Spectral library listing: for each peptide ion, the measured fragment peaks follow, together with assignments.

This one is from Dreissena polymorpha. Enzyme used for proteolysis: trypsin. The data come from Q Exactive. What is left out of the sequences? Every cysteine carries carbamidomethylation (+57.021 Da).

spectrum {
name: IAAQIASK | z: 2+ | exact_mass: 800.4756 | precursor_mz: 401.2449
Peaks
69.07	3.6
70.07	4.9
72.08	35.3
84.04	1.5 [imm Q-NH3]
84.08	16.4 [imm K-NH3]
86.10	100.0 [imm L/I]
101.07	5.0 [imm Q]
110.07	1.7
115.09	1.6
117.10	1.1
127.09	11.8
129.10	20.8 [y1-H2O]
130.09	1.8 [y1-NH3]
147.11	3.5 [y1]
157.13	22.7 [a2]
158.09	1.6
175.12	38.0
183.08	1.4
185.13	14.1 [b2]
185.16	1.1
199.11	1.0
200.10	12.0 [int AQ]
213.56	6.9
216.13	1.3 [y2-H2O]
226.16	4.0
227.10	1.6
234.14	7.2 [y2]
254.15	6.4
256.16	1.2 [b3]
271.14	8.6 [int AAQ]
271.17	3.5
305.18	11.4 [y3]
308.22	1.4
313.19	5.7 [int AQI]
321.21	2.0
329.72	1.3
334.19	1.4
346.22	1.8
356.23	1.3 [a4]
367.19	1.1 [b4-NH3]
383.20	1.9
384.22	3.7 [b4]
418.26	5.4 [y4]
459.30	4.7
487.33	14.2
513.32	7.0
514.31	1.2
529.30	1.6 [y5-NH3]
530.34	25.0
546.33	3.6 [y5]
617.36	12.9 [y6]
621.35	1.1
641.40	1.4
658.43	1.2
684.42	1.8
688.40	11.0 [y7]
}
Confidence: 99%

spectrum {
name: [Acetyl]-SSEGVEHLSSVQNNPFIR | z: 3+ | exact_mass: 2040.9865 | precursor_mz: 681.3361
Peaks
143.12	6.9
147.11	10.6
158.09	3.1 [y1-NH3]
159.09	7.5
167.09	5.8
169.10	24.8
170.06	7.4
171.11	3.4
173.13	7.3
175.12	43.1 [y1]
178.06	6.2
181.06	5.9
186.09	6.3
187.11	34.6
189.09	3.3 [a2]
195.09	22.2
199.07	11.3 [b2-H2O]
199.11	5.4
201.09	3.2
201.12	10.6
215.10	36.9
217.08	13.3 [b2]
226.12	3.4
227.10	5.8
228.13	6.0
229.12	3.2
232.11	6.8
233.13	5.9
241.08	7.1
245.08	15.4
248.14	10.1
260.10	6.2
267.11	6.8
288.20	15.9 [y2]
297.12	3.1
306.66	6.9
308.17	7.4
312.15	10.6
313.19	3.5
315.13	5.4
324.13	3.5
374.12	6.3
388.23	24.5
389.19	7.7
403.15	6.0 [b4]
423.20	3.5 [int GVEH]
425.26	7.5
433.22	8.7
532.33	28.5 [y4]
554.30	8.5
560.28	9.3
583.35	6.1
634.28	3.5
637.34	9.6
639.30	8.4
646.37	8.7 [y5]
695.32	3.4
701.34	7.3
707.35	10.3
708.34	7.0
731.85	21.3
747.37	6.2
750.42	6.9
760.41	24.8 [y6]
764.37	25.8
765.39	14.7
766.37	6.3
768.32	7.3 [b7]
787.86	3.4
791.37	5.5
796.38	10.6
806.33	9.6
832.37	6.5
851.88	6.5
852.39	8.6
854.39	3.1
860.41	7.7
860.90	9.3
861.42	100.0
865.46	7.0
871.44	7.6 [y7-NH3]
881.40	8.2 [b8]
888.47	17.1 [y7]
889.45	6.2
909.89	5.5
918.40	17.0
933.46	14.6
947.39	7.8
968.44	3.2 [b9]
994.50	6.6
1001.56	3.4
1030.47	36.3
1037.45	10.6 [b10-H2O]
1047.50	16.1
1057.48	10.4
1074.57	3.1 [y9]
1130.53	6.1
1154.56	3.1
1161.59	9.4 [y10]
1277.60	8.2
}
Confidence: 99%